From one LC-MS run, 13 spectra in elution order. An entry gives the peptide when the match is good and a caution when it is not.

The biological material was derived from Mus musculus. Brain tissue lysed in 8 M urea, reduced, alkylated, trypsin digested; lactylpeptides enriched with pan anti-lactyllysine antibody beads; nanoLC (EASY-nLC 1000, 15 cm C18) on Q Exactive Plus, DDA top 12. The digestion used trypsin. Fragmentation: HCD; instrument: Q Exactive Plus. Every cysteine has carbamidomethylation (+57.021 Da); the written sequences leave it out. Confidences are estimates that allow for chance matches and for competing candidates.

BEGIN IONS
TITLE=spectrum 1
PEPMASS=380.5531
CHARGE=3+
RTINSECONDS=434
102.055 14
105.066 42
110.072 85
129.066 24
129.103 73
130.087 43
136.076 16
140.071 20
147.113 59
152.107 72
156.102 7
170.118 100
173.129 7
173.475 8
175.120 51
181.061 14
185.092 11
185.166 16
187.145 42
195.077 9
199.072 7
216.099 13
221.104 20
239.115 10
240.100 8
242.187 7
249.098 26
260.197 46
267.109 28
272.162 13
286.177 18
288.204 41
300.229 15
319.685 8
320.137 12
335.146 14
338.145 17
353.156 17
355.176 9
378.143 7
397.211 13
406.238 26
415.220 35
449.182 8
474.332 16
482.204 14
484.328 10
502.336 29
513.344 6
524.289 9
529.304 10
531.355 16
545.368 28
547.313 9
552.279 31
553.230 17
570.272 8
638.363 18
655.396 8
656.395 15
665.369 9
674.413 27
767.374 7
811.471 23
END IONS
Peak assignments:
- 147.113: y1
- 260.197: y2
- 474.332: y3
- 545.368: y4
- 674.413: y5
- 811.471: y6
- 406.238: y6++
- 129.103: y1-H2O
- 130.087: y1-NH3
- 242.187: y2-H2O
- 656.395: y5-H2O
- 173.129: a2
- 320.137: internal-HEA-H2O
- 335.146: internal-SQH-H2O
- 338.145: internal-HEA
- 353.156: internal-SQH
- 397.211: internal-EAK[hydroxyisobutyryl]-H2O
- 415.220: internal-EAK[hydroxyisobutyryl]
- 482.204: internal-SQHE
- 552.279: internal-HEAK[hydroxyisobutyryl]
- 102.055: imm(E)
- 110.072: imm(H)
Top hit: ISQHEAK[hydroxyisobutyryl]IK, 90%
Molecular formula: C50H86N14O16
Calculated monoisotopic mass: 1138.6346 Da
Mass error: +2.5 ppm
Share of listed intensity explained: 43%
Backbone bonds with an ion: 6 of 8
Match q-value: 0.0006

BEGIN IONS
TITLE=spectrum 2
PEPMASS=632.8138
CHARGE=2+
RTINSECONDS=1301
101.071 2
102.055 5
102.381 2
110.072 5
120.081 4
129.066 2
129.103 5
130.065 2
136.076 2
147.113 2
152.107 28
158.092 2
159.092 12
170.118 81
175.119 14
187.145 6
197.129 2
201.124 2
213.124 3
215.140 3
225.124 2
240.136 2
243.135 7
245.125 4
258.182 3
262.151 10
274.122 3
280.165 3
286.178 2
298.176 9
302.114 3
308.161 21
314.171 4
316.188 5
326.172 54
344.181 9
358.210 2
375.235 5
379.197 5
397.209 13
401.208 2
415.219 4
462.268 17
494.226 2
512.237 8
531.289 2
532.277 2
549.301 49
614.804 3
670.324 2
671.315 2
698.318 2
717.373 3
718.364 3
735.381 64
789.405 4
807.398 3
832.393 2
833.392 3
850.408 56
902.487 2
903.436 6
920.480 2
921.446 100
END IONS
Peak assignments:
- 175.119: y1
- 262.151: y2
- 375.235: y3
- 462.268: y4
- 549.301: y5
- 735.381: y6
- 850.408: y7
- 921.446: y8
- 344.181: b2
- 415.219: b3
- 158.092: y1-NH3
- 245.125: y2-NH3
- 358.210: y3-NH3
- 531.289: y5-H2O
- 532.277: y5-NH3
- 717.373: y6-H2O
- 832.393: y7-H2O
- 903.436: y8-H2O
- 326.172: b2-H2O
- 397.209: b3-H2O
- 512.237: b4-H2O
- 698.318: b5-H2O
- 102.055: a1
- 316.188: a2
- 201.124: internal-SL
- 258.182: internal-K[hydroxyisobutyryl]A-CO
- 286.178: internal-K[hydroxyisobutyryl]A
- 302.114: internal-DW
- 159.092: imm(W)
Top hit: EK[hydroxyisobutyryl]ADWSSLSR, 90%
Molecular formula: C54H85N15O20
Calculated monoisotopic mass: 1263.6095 Da
Mass error: +2.8 ppm
Share of listed intensity explained: 66%
Backbone bonds with an ion: 8 of 9
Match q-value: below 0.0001

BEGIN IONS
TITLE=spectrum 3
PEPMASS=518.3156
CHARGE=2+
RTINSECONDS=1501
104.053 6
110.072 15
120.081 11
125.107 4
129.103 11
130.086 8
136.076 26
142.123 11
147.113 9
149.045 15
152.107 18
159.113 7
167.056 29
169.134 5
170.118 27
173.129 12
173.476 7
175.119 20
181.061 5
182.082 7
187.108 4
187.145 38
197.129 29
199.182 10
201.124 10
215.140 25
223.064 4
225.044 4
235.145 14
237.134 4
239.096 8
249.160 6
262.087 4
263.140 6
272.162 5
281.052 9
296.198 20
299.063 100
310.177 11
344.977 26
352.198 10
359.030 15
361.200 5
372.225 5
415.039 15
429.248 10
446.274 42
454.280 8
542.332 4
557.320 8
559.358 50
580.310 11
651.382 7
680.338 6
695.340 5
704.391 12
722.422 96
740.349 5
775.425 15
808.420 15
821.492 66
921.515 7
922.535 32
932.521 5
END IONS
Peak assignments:
- 175.119: y1
- 446.274: y3
- 559.358: y4
- 722.422: y5
- 821.492: y6
- 922.535: y7
- 215.140: b2
- 372.225: y2-NH3
- 429.248: y3-NH3
- 542.332: y4-NH3
- 197.129: b2-H2O
- 296.198: b3-H2O
- 187.145: a2
- 173.129: internal-TV-CO
- 201.124: internal-TV
- 235.145: internal-VY-CO
- 263.140: internal-VY
- 272.162: internal-GK[hydroxyisobutyryl]
- 136.076: imm(Y)
Top hit: LTVYLGK[hydroxyisobutyryl]R, 90%
Molecular formula: C48H82N12O13
Calculated monoisotopic mass: 1034.6124 Da
Mass error: +4.1 ppm
Share of listed intensity explained: 49%
Backbone bonds with an ion: 6 of 7
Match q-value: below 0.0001

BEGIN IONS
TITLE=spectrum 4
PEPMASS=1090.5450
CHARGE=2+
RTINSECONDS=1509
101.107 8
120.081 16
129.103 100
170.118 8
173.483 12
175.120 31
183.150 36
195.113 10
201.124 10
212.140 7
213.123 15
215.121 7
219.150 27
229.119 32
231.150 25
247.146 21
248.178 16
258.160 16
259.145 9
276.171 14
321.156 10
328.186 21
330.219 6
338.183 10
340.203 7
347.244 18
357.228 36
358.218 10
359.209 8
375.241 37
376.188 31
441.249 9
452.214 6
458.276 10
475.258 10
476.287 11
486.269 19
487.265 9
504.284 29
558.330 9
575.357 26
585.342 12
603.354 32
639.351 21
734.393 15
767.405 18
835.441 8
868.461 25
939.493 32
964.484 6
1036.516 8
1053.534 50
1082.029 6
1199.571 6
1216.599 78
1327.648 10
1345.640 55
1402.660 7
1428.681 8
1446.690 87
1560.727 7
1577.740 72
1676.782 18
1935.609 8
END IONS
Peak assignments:
- 175.120: y1
- 338.183: y2
- 639.351: y4
- 767.405: y5
- 868.461: y6
- 939.493: y7
- 1053.534: y8
- 1216.599: y9
- 1345.640: y10
- 1446.690: y11
- 1577.740: y12
- 276.171: b2
- 375.241: b3
- 504.284: b4
- 603.354: b5
- 734.393: b6
- 835.441: b7
- 964.484: b8
- 321.156: y2-NH3
- 1036.516: y8-NH3
- 1199.571: y9-NH3
- 1428.681: y11-H2O
- 258.160: b2-H2O
- 259.145: b2-NH3
- 357.228: b3-H2O
- 358.218: b3-NH3
- 486.269: b4-H2O
- 585.342: b5-H2O
- 101.107: a1
- 248.178: a2
- 347.244: a3
- 476.287: a4
- 575.357: a5
- 1082.029: precursor-NH3++
- 201.124: internal-VE-CO
- 219.150: internal-FV-CO
- 229.119: internal-VE
- 247.146: internal-FV
- 328.186: internal-VEV
- 376.188: internal-FVE
- 475.258: internal-FVEV
- 120.081: imm(F)
Top hit: KFVEVMTEYNATQSK[hydroxyisobutyryl]YR, 90%
Molecular formula: C97H150N24O31S
Calculated monoisotopic mass: 2179.0620 Da
Mass error: +6.2 ppm
Share of listed intensity explained: 75%
Backbone bonds with an ion: 14 of 16
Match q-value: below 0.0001

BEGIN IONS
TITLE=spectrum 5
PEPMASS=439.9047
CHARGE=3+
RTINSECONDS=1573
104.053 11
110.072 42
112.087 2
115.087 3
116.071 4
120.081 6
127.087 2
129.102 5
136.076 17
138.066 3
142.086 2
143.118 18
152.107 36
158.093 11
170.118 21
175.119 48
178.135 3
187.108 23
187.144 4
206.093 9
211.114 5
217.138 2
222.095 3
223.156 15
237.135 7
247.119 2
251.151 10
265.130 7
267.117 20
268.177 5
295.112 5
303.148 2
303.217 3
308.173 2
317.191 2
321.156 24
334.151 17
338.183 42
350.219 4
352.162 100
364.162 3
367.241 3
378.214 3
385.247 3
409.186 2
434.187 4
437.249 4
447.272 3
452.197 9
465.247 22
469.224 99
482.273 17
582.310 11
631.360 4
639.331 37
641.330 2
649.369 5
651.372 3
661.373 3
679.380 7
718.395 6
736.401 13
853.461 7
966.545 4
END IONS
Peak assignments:
- 175.119: y1
- 338.183: y2
- 469.224: y3
- 582.310: y4
- 639.331: y5
- 853.461: y6
- 966.545: y7
- 352.162: b3
- 465.247: b4
- 679.380: b5
- 736.401: b6
- 158.093: y1-NH3
- 321.156: y2-NH3
- 452.197: y3-NH3
- 334.151: b3-H2O
- 661.373: b5-H2O
- 718.395: b6-H2O
- 187.108: a2
- 437.249: a4
- 223.156: internal-HI-CO
- 237.135: internal-VH
- 251.151: internal-HI
- 267.117: internal-MY-CO
- 295.112: internal-MY
- 350.219: internal-VHI
- 385.247: internal-IK[hydroxyisobutyryl]G
- 104.053: imm(M)
- 110.072: imm(H)
- 112.087: imm(R-NH3)
- 136.076: imm(Y)
Top hit: DVHIK[hydroxyisobutyryl]GIMYR, 90%
Molecular formula: C59H96N16O16S
Calculated monoisotopic mass: 1316.6911 Da
Mass error: +0.9 ppm
Share of listed intensity explained: 76%
Backbone bonds with an ion: 7 of 9
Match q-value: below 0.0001

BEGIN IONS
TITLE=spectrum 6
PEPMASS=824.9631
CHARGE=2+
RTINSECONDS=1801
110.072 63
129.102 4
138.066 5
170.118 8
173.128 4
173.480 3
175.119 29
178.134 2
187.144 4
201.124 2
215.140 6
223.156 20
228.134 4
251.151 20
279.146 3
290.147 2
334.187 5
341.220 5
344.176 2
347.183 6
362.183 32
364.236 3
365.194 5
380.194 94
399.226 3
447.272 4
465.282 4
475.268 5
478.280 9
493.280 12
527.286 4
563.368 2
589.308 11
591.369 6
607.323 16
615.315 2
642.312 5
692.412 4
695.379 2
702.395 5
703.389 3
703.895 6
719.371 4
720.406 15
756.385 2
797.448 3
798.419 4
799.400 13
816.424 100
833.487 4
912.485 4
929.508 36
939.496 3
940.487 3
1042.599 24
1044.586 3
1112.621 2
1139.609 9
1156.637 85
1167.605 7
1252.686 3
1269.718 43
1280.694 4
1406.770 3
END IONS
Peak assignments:
- 175.119: y1
- 290.147: y2
- 719.371: y5
- 816.424: y6
- 929.508: y7
- 1042.599: y8
- 1156.637: y9
- 1269.718: y10
- 1406.770: y11
- 703.895: y11++
- 380.194: b3
- 493.280: b4
- 607.323: b5
- 720.406: b6
- 833.487: b7
- 615.315: y4-NH3
- 798.419: y6-H2O
- 799.400: y6-NH3
- 912.485: y7-NH3
- 1139.609: y9-NH3
- 1252.686: y10-NH3
- 695.379: y11-NH3++
- 362.183: b3-H2O
- 475.268: b4-H2O
- 589.308: b5-H2O
- 702.395: b6-H2O
- 215.140: a2
- 465.282: a4
- 692.412: a6
- 223.156: internal-LH-CO
- 228.134: internal-IN
- 251.151: internal-LH
- 341.220: internal-INL
- 364.236: internal-LHI
- 365.194: internal-HIN
- 399.226: internal-PSK[hydroxyisobutyryl]
- 478.280: internal-LHIN
- 527.286: internal-PSK[hydroxyisobutyryl]Q
- 642.312: internal-PSK[hydroxyisobutyryl]QD
- 110.072: imm(H)
Top hit: ELHINLIPSK[hydroxyisobutyryl]QDR, 90%
Molecular formula: C72H121N21O23
Calculated monoisotopic mass: 1647.8944 Da
Mass error: +10.4 ppm
Share of listed intensity explained: 89%
Backbone bonds with an ion: 9 of 12
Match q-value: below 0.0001

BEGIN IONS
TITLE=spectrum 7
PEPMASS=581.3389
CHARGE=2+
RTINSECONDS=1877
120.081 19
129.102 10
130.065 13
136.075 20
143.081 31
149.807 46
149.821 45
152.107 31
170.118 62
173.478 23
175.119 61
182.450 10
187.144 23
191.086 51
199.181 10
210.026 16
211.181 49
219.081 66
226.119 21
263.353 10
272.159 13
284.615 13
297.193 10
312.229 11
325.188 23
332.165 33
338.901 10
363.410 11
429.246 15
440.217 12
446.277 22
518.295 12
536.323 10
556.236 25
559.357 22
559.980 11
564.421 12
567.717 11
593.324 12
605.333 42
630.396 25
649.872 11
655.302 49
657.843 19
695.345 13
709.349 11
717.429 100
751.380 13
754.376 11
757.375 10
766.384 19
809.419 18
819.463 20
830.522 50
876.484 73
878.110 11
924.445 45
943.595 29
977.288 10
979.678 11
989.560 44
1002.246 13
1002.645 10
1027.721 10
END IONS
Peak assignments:
- 175.119: y1
- 446.277: y3
- 559.357: y4
- 630.396: y5
- 717.429: y6
- 830.522: y7
- 943.595: y8
- 219.081: b2
- 332.165: b3
- 429.246: y3-NH3
- 191.086: a2
- 272.159: internal-LSA
Top hit: SMLLSAIGK[hydroxyisobutyryl]R, 90%
Molecular formula: C50H92N14O15S
Calculated monoisotopic mass: 1160.6587 Da
Mass error: +3.9 ppm
Share of listed intensity explained: 31%
Backbone bonds with an ion: 7 of 9
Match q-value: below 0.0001

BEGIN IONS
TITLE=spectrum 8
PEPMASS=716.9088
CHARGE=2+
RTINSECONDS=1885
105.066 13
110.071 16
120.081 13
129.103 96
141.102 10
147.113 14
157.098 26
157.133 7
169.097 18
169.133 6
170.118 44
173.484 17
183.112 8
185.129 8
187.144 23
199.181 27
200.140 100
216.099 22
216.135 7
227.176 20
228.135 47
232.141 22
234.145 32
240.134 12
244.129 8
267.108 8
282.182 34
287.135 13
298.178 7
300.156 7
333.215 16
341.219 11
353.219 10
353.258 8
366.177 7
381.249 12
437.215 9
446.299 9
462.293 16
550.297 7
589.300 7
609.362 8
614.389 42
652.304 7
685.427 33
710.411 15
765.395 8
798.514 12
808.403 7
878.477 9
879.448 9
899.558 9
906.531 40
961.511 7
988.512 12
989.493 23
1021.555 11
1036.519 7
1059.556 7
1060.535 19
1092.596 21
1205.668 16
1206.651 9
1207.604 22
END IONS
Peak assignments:
- 147.113: y1
- 462.293: y3
- 609.362: y4
- 710.411: y5
- 906.531: y7
- 1021.555: y8
- 1092.596: y9
- 1205.668: y10
- 228.135: b2
- 341.219: b3
- 129.103: y1-H2O
- 200.140: a2
- 298.178: internal-PVT
- 300.156: internal-IAD
- 120.081: imm(F)
Top hit: NIIADPVTFK[hydroxyisobutyryl]TK, 90%
Molecular formula: C66H109N15O20
Calculated monoisotopic mass: 1431.7973 Da
Mass error: +4.0 ppm
Share of listed intensity explained: 37%
Backbone bonds with an ion: 8 of 11
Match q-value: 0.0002

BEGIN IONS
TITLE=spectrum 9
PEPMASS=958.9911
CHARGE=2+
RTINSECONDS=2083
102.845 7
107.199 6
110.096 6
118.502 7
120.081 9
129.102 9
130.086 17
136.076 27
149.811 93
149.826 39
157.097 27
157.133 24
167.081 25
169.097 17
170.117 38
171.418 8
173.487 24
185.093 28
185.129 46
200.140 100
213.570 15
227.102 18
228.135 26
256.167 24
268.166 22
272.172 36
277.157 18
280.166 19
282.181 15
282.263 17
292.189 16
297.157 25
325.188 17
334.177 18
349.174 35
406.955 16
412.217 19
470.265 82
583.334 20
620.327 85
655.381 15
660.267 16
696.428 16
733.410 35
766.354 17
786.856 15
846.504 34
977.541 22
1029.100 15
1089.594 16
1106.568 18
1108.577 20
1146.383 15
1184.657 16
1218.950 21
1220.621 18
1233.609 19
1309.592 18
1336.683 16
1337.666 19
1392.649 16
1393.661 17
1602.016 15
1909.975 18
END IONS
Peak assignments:
- 349.174: y3
- 620.327: y5
- 733.410: y6
- 846.504: y7
- 977.541: y8
- 1106.568: y9
- 1220.621: y10
- 1392.649: y12
- 228.135: b2
- 325.188: b3
- 412.217: b4
- 129.102: y1-H2O
- 130.086: y1-NH3
- 1336.683: b13-H2O
- 1337.666: b13-NH3
- 200.140: a2
- 1393.661: y12 13C
Top hit: NLPSLGDNEMLIGK[hydroxyisobutyryl]SDK, 90%
Molecular formula: C81H137N21O30S
Calculated monoisotopic mass: 1915.9561 Da
Mass error: +6.0 ppm
Share of listed intensity explained: 33%
Backbone bonds with an ion: 11 of 16
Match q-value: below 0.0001

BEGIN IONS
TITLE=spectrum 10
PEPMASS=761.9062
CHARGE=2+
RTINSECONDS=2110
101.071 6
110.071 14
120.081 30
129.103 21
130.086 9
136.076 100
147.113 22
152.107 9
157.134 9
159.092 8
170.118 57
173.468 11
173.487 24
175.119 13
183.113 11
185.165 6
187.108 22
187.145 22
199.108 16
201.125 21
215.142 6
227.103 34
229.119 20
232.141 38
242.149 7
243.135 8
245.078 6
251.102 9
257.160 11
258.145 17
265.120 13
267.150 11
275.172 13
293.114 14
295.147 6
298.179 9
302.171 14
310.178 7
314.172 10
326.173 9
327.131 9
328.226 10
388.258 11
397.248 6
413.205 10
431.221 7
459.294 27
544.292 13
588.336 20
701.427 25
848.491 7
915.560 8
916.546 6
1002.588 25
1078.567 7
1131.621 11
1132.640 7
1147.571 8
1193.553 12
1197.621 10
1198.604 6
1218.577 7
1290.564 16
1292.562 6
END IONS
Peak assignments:
- 147.113: y1
- 275.172: y2
- 388.258: y3
- 459.294: y4
- 588.336: y5
- 701.427: y6
- 915.560: y7
- 1002.588: y8
- 1131.621: y9
- 229.119: b2
- 129.103: y1-H2O
- 130.086: y1-NH3
- 257.160: y2-H2O
- 258.145: y2-NH3
- 201.125: a2
- 314.172: internal-LEA
- 101.071: imm(Q)
- 136.076: imm(Y)
Top hit: LDYESK[hydroxyisobutyryl]LEALQK, 90%
Molecular formula: C68H111N15O24
Calculated monoisotopic mass: 1521.7926 Da
Mass error: +3.4 ppm
Share of listed intensity explained: 39%
Backbone bonds with an ion: 10 of 11
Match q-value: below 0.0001

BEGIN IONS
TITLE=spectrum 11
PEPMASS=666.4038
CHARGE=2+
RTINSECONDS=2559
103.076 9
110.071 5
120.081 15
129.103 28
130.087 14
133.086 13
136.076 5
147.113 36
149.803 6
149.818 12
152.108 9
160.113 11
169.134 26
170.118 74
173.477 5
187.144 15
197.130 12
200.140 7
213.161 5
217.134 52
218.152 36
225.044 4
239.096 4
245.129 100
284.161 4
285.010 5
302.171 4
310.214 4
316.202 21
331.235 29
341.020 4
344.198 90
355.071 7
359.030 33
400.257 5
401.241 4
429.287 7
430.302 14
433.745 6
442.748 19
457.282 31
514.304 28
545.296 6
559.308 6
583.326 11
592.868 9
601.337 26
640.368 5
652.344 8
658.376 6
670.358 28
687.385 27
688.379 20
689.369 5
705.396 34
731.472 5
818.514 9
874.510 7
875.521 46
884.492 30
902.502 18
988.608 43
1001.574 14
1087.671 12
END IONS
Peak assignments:
- 147.113: y1
- 331.235: y3
- 430.302: y4
- 688.379: b6
- 902.502: b7
- 1001.574: b8
- 129.103: y1-H2O
- 130.087: y1-NH3
- 197.130: b2-CH4SO
- 670.358: b6-H2O
- 884.492: b7-H2O
- 442.748: b7-H2O++
- 874.510: a7
Top hit: IM[Oxidation]KDAIK[hydroxyisobutyryl]VAIK, 35%

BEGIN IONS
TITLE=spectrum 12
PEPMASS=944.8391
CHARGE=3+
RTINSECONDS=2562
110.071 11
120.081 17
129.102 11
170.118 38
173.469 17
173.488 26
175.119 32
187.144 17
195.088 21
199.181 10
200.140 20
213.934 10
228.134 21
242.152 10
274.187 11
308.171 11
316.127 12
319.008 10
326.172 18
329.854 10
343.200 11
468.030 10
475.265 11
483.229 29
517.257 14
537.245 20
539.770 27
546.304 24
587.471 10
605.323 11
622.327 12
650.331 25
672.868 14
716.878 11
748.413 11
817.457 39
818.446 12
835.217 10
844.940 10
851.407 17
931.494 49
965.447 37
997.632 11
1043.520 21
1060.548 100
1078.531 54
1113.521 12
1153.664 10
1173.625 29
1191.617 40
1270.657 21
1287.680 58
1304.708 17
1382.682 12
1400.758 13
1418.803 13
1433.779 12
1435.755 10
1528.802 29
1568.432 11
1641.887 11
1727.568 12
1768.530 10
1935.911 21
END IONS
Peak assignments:
- 175.119: y1
- 274.187: y2
- 475.265: y4
- 546.304: y5
- 817.457: y7
- 931.494: y8
- 1060.548: y9
- 1173.625: y10
- 1287.680: y11
- 1400.758: y12
- 1528.802: y14
- 1641.887: y15
- 195.088: b2
- 308.171: b3
- 537.245: b5
- 650.331: b6
- 851.407: b8
- 965.447: b9
- 483.229: b9++
- 1078.531: b10
- 539.770: b10++
- 1191.617: b11
- 1304.708: b12
- 716.878: b14++
- 1043.520: y9-NH3
- 1270.657: y11-NH3
- 200.140: internal-NI-CO
- 228.134: internal-NI
- 242.152: internal-IGA
- 316.127: internal-SNN
- 343.200: internal-GK[hydroxyisobutyryl]A
- 110.071: imm(H)
Top hit: GHLDNISNNLLIGAINIENGK[hydroxyisobutyryl]ANSVR, 90%
Molecular formula: C120H202N38O41
Calculated monoisotopic mass: 2831.4890 Da
Mass error: +2.3 ppm
Share of listed intensity explained: 66%
Backbone bonds with an ion: 19 of 25
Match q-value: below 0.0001

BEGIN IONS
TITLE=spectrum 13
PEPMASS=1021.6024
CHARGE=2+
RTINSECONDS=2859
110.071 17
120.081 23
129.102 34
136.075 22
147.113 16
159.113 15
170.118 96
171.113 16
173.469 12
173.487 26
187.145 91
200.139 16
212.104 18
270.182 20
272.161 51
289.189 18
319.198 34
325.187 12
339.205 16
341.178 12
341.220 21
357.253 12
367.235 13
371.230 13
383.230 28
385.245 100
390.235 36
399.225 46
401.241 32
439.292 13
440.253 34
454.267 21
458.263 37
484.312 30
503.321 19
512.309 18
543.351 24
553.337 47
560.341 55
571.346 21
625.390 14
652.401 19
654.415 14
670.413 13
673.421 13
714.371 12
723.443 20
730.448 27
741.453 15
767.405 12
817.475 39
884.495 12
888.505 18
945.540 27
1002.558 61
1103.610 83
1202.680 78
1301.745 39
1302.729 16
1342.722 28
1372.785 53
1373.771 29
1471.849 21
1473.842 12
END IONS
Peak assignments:
- 147.113: y1
- 319.198: y3
- 390.235: y4
- 503.321: y5
- 560.341: y6
- 673.421: y7
- 730.448: y8
- 817.475: y9
- 888.505: y10
- 945.540: y11
- 1002.558: y12
- 1103.610: y13
- 1202.680: y14
- 1301.745: y15
- 1372.785: y16
- 1471.849: y17
- 401.241: b3
- 458.263: b4
- 571.346: b5
- 670.413: b6
- 741.453: b7
- 129.102: y1-H2O
- 200.139: y2-H2O
- 383.230: b3-H2O
- 440.253: b4-H2O
- 553.337: b5-H2O
- 652.401: b6-H2O
- 723.443: b7-H2O
- 159.113: a2
- 543.351: a5
- 171.113: internal-GL
- 270.182: internal-GLV
- 272.161: internal-K[hydroxyisobutyryl]G
- 341.220: internal-GLVA
- 371.230: internal-VK[hydroxyisobutyryl]G
- 385.245: internal-K[hydroxyisobutyryl]GL
- 484.312: internal-VK[hydroxyisobutyryl]GL
Top hit: SVK[hydroxyisobutyryl]GLVAVVTGGASGLGLATAK, 90%
Molecular formula: C90H160N24O29
Calculated monoisotopic mass: 2041.1783 Da
Mass error: +5.8 ppm
Share of listed intensity explained: 66%
Backbone bonds with an ion: 18 of 21
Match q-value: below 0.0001